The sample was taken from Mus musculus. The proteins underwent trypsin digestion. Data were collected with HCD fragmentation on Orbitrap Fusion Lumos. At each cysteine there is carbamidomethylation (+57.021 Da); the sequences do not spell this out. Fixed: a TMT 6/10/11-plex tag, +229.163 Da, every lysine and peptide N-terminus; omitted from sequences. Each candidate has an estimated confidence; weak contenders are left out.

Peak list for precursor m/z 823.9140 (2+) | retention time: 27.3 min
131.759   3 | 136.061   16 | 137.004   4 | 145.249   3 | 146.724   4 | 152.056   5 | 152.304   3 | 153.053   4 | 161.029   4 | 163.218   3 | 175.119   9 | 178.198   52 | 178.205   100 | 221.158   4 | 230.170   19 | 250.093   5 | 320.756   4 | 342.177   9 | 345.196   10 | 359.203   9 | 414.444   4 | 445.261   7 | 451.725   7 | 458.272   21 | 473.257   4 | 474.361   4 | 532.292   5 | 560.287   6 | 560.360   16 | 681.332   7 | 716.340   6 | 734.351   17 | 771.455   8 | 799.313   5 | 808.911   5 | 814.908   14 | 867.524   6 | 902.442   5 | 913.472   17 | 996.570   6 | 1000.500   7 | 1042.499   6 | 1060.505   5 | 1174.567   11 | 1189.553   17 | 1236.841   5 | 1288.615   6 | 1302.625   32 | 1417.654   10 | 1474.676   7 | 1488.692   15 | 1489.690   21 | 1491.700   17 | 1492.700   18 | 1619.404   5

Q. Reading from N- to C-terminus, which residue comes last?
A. Arginine [R].

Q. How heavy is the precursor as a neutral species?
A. 1645.813 Da [(m/z − 1.00728) × 2].

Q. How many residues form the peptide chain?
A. 15 amino acid residues.

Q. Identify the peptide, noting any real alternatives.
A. DGASSSPAASEVPSR (99%)

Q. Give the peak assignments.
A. [(175.119, "y1"), (230.170, "whole tag"), (342.177, "y3-NH3"), (345.196, "b1"), (359.203, "y3"), (445.261, "a3"), (458.272, "y4"), (473.257, "b3"), (532.292, "a4"), (560.287, "b4"), (716.340, "b6-H2O"), (734.351, "b6"), (814.908, "prec-H2O^2"), (902.442, "b8"), (913.472, "y9"), (1000.500, "y10"), (1042.499, "b10-H2O"), (1060.505, "b10"), (1174.567, "y12"), (1189.553, "b11"), (1288.615, "b12"), (1302.625, "y14")]